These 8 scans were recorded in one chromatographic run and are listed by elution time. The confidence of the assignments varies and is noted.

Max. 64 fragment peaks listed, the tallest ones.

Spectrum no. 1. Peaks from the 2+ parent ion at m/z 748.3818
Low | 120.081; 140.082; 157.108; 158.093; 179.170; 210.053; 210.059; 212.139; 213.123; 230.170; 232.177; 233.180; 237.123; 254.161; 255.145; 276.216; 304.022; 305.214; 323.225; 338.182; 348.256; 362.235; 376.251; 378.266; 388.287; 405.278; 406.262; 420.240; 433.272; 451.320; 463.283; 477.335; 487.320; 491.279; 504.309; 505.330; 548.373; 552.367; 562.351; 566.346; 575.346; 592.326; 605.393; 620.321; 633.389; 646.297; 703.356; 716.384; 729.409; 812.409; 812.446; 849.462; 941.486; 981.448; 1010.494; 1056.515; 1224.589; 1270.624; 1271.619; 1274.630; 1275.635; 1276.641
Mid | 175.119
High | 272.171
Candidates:
1) [TMTpro]-TVGATDC[Carbamidomethyl]VDPR isolated at M+1 (0.99)
PTMs: a TMTpro tag on the N-terminus and carbamidomethylation on C7 | Chemical formula: C55[13C]7H104N16[15N]2O22S | Backbone bonds with an ion: 7 of 10 | Residues whose order the peaks leave open: T5-D6, C7-D9
Marked peaks:
y_1	175.12
y_2	272.17
y_5	646.30
b_1	406.26
b_2	505.33
b_3	562.35
b_4	633.39
b_6	849.46
y_1-H2O	157.11
y_1-NH3	158.09
y_2-H2O	254.16
y_2-NH3	255.15
b_2-H2O	487.32
a_1	378.27
a_2	477.34
a_4	605.39
tag ion	305.21

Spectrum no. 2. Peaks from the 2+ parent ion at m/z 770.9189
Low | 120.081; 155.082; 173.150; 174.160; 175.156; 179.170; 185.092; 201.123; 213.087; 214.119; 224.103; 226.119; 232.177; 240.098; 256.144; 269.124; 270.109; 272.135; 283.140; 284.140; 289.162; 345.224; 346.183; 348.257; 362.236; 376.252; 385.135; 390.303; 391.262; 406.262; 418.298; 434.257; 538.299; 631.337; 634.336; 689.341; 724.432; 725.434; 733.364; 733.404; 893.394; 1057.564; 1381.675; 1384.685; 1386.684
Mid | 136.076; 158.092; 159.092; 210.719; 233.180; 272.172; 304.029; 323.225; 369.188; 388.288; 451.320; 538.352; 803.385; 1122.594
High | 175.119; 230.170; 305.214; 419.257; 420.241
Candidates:
1) [TMTpro]-N[Deamidated]GPDQWSK[TMTpro] (0.75)
Marked peaks:
y_1	451.32
y_2	538.35
y_3	724.43
b_1	420.24
b_4	689.34
W immonium	159.09
tag ion	305.21

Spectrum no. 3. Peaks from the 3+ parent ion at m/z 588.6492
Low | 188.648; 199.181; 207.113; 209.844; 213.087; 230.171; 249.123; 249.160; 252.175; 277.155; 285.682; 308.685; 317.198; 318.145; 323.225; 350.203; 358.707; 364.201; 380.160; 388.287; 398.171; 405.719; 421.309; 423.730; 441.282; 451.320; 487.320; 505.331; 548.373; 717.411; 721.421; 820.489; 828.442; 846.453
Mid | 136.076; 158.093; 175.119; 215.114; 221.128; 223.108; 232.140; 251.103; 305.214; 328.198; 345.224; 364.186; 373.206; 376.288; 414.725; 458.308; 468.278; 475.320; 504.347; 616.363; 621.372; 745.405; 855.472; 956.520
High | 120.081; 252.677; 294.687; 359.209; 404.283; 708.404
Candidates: none found

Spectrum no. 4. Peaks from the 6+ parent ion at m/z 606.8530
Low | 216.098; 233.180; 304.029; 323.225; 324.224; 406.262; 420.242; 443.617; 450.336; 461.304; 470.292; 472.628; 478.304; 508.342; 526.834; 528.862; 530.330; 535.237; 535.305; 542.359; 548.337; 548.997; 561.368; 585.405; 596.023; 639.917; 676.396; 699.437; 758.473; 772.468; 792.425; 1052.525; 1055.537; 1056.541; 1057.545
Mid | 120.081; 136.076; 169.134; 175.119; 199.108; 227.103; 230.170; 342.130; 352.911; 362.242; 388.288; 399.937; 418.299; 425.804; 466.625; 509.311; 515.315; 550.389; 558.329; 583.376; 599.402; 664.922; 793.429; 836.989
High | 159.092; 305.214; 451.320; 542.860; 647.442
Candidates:
1) [TMTpro]-IK[TMTpro]PHLMSQELPEDWDK[TMTpro]QPVK[TMTpro] isolated at M+1 (0.99)
PTMs: a TMTpro tag on the N-terminus, a TMTpro tag on K2, a TMTpro tag on K16 and a TMTpro tag on K20 | Chemical formula: C141[13C]28H272N32[15N]8O44S | Backbone bonds with an ion: 12 of 19 | Protein match: Protein disulfide-isomerase (P4hb, P04785) | Residues whose order the peaks leave open: P3-H4, P11-Q17
Marked peaks:
y_1	451.32
y_2	550.39
y_3	647.44
y_3++	324.22
b_1	418.30
b_2++	425.80
b_4++	542.86
b_4+++	362.24
b_5++	599.40
b_5+++	399.94
b_6++	664.92
b_6+++	443.62
b_7+++	472.63
b_8++	772.47
b_8+++	515.32
b_9++	836.99
b_9+++	558.33
b_10+++	596.02
y_4-NH3	758.47
b_7-H2O++	699.44
int(PE-CO)	199.11
int(SQ)	216.10
int(PE)	227.10
int(PED)	342.13
int(DK[TMTpro])	548.34
int(K[TMTpro]Q)	561.37
int(DK[TMTpro]Q)	676.40
W immonium	159.09
tag ion	305.21

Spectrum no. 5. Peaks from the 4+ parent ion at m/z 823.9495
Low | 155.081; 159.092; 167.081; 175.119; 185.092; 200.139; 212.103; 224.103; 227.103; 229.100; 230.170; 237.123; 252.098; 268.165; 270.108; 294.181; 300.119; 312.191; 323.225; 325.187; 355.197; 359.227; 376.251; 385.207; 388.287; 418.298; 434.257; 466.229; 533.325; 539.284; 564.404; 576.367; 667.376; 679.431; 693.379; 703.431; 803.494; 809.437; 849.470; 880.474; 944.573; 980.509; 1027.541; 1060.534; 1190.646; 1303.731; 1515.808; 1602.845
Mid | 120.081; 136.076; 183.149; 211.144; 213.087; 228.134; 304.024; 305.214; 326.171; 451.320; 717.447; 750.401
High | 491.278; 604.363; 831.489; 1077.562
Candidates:
1) [TMTpro]-ADIINIVN[Deamidated]GPITYSPDILPMVGPHQGVR isolated at M+1 (0.90)
PTMs: a TMTpro tag on the N-terminus and deamidation on N8 | Chemical formula: C142[13C]7H240N36[15N]2O43S | Backbone bonds with an ion: 16 of 27 | Protein match: Dimethylglycine dehydrogenase, mitochondrial (Dmgdh, Q63342) | Residues whose order the peaks leave open: V7-Y13, P15-D16, P23-V27
Marked peaks:
y_1	175.12
y_6	693.38
y_7	750.40
y_8	849.47
y_9	980.51
y_10	1077.56
y_10++	539.28
y_11	1190.65
y_12	1303.73
y_14	1515.81
y_15	1602.85
b_1	376.25
b_2	491.28
b_3	604.36
b_4	717.45
b_5	831.49
b_6	944.57
y_10-NH3	1060.53
a_3	576.37
a_5	803.49
int(GP)	155.08
int(SP-H2O)	167.08
int(PI-CO)	183.15
int(SP)	185.09
int(IN-CO)	200.14
int(PI)	211.14
int(PD)	213.09
int(IN)	228.13
int(PM)	229.10
int(GPI)	268.17
int(N[Deamidated]GP)	270.11
int(PIT-H2O)	294.18
int(SPD)	300.12
int(PIT)	312.19
int(PDI)	326.17
int(IVN[Deamidated]G)	385.21
Y immonium	136.08
tag ion	305.21

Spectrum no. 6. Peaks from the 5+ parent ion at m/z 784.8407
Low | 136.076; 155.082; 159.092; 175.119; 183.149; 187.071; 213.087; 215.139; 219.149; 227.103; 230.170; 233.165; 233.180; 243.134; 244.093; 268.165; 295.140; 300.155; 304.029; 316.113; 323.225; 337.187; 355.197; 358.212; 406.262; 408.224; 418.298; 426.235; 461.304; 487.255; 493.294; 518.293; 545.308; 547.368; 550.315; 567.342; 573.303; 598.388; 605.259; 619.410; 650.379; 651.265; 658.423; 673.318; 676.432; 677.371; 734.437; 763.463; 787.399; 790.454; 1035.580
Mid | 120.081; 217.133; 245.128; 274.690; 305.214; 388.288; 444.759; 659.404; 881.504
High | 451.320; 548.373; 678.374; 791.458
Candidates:
1) [TMTpro]-TSGQLPFLEGEIFDSVK[TMTpro]PGLSAFVDQPK[TMTpro] isolated at M+1 (0.90)
PTMs: a TMTpro tag on the N-terminus, a TMTpro tag on K17 and a TMTpro tag on K28 | Chemical formula: C162[13C]21H287N35[15N]6O52 | Backbone bonds with an ion: 9 of 27 | Protein match: Ectonucleoside triphosphate diphosphohydrolase 5 (Entpd5, Q6P6S9) | Residues whose order the peaks leave open: P6-F7, L8-D25
Marked peaks:
y_1	451.32
y_2	548.37
y_2++	274.69
y_3	676.43
b_1	406.26
b_2	493.29
b_3	550.32
b_4	678.37
b_5	791.46
b_7	1035.58
y_3-H2O	658.42
y_3-NH3	659.40
a_4	650.38
a_5	763.46
int(PG)	155.08
int(EG)	187.07
int(LE-CO)	215.14
int(PF-CO)	217.13
int(LE)	243.13
int(DQ)	244.09
int(PF)	245.13
int(PGL)	268.17
int(LEG)	300.16
int(EGE)	316.11
int(PGLS)	355.20
int(LPF)	358.21
int(PGLSA)	426.24
int(PFLE)	487.26
int(PGLSAF)	573.30
int(SVK[TMTpro])	619.41
int(PFLEGE)	673.32
int(DSVK[TMTpro])	734.44
F immonium	120.08
tag ion	305.21

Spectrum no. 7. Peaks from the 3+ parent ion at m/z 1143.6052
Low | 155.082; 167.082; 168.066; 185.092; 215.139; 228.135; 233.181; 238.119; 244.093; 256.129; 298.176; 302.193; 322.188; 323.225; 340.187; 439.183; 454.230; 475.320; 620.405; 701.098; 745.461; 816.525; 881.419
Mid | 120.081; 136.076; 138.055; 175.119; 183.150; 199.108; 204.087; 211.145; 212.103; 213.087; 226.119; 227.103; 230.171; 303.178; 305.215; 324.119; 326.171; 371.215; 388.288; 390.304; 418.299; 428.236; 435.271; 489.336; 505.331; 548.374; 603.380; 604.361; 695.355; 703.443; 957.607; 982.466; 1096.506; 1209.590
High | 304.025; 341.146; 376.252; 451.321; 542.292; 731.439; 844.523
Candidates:
1) [TMTpro]-ALNQLLPEPDLPQDLQQLNTGEMEIFR isolated at M+2 (0.98)
PTMs: a TMTpro tag on the N-terminus | Chemical formula: C145[13C]7H245N37[15N]2O48S | Backbone bonds with an ion: 14 of 26 | Protein match: Signal transducer and activator of transcription (Stat2, Q5XI26) | Residues whose order the peaks leave open: P7-Q17, G21-E22, M23-E24
Marked peaks:
y_1	175.12
y_2	322.19
y_3	435.27
y_5	695.36
y_7	881.42
y_8	982.47
y_9	1096.51
y_10	1209.59
b_1	376.25
b_2	489.34
b_3	603.38
b_4	731.44
b_5	844.52
b_6	957.61
a_4	703.44
a_5	816.53
int(PDL)	326.17
int(LPE)	340.19
int(PQD)	341.15
int(PEPD)	439.18
int(DLPQ)	454.23
F immonium	120.08
tag ion	305.22

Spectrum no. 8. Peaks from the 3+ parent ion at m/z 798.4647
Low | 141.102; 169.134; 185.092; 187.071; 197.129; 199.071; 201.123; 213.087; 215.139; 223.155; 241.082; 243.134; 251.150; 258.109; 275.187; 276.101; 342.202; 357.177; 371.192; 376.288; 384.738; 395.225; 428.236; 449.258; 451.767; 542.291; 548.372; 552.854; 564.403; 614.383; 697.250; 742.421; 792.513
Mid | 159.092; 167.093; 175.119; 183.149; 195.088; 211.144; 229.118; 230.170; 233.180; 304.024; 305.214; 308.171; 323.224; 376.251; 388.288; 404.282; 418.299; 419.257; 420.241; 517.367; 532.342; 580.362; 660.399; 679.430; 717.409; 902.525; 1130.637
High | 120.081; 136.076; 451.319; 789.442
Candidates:
1) [TMTpro]-NLQEILDYIGHIVEK[TMTpro] isolated at M+1 (0.99)
PTMs: a TMTpro tag on the N-terminus and a TMTpro tag on K15 | Chemical formula: C97[13C]14H180N22[15N]4O31 | Backbone bonds with an ion: 10 of 14 | Residues whose order the peaks leave open: L6-D7, Y8-H11
Marked peaks:
y_1	451.32
y_2	580.36
y_3	679.43
y_4	792.51
b_1	419.26
b_2	532.34
b_3	660.40
b_4	789.44
b_5	902.53
b_7	1130.64
int(IGH)	308.17
int(ILD)	342.20
int(LQE)	371.19
Y immonium	136.08
tag ion	305.21

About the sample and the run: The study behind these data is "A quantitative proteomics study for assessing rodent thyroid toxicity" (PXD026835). The material is from Rattus norvegicus. Sample details: strain: Wistar (RjHan:WI), male; material: liver; fraction: 2. Digested with trypsin. The fragmentation method was HCD, and the measurements were made on Q Exactive HF.